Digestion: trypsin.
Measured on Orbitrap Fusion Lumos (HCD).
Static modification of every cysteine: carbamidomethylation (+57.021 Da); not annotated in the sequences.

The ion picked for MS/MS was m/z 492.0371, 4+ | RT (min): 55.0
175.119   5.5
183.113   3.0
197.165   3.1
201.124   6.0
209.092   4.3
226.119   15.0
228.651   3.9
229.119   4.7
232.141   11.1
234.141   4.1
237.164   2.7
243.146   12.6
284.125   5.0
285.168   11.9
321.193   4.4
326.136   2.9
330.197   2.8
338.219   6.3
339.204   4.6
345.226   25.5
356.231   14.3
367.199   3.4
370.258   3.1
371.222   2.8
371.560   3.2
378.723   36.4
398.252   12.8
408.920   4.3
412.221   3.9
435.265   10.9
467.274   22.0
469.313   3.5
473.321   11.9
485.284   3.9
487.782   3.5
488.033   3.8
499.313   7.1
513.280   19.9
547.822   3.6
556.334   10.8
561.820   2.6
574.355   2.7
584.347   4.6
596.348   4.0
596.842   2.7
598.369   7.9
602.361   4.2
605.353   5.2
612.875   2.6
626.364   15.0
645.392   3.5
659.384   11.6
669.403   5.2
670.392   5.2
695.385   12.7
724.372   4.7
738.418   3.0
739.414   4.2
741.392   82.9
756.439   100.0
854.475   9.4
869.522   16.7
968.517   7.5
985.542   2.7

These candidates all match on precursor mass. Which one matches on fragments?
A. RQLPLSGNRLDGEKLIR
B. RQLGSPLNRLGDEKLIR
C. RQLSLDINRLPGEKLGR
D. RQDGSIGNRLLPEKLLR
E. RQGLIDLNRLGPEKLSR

The answer is RQLSLDINRLPGEKLGR, option C. b and y ions matched to peaks: 3 for A, 4 for B, 18 for C, 2 for D and 2 for E.

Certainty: good, 90%
Fragment annotation: 175.119 [y1], 183.113 [internal LS-H2O], 201.124 [internal LS], 228.651 [y4-NH3 2+], 229.119 [internal LD], 232.141 [y2], 234.141 [b4-H2O 2+], 237.164 [y4 2+], 243.146 [b4 2+], 284.125 [internal PGE], 285.168 [b2], 321.193 [y6-H2O 2+], 330.197 [y6 2+], 345.226 [y3], 370.258 [a3], 378.723 [y7 2+], 398.252 [b3], 412.221 [internal PGEK], 435.265 [y8 2+], 467.274 [b4-H2O], 473.321 [y4], 485.284 [b4], 487.782 [parent-NH3 4+], 488.033 [parent-NH3 4+ iso1], 561.820 [y10-NH3 2+], 584.347 [y5-H2O], 596.348 [b10-H2O 2+], 596.842 [b10-NH3 2+], 598.369 [b5], 602.361 [y5], 605.353 [b10 2+], 659.384 [y6], 695.385 [b6-H2O], 739.414 [y7-NH3], 756.439 [y7], 869.522 [y8]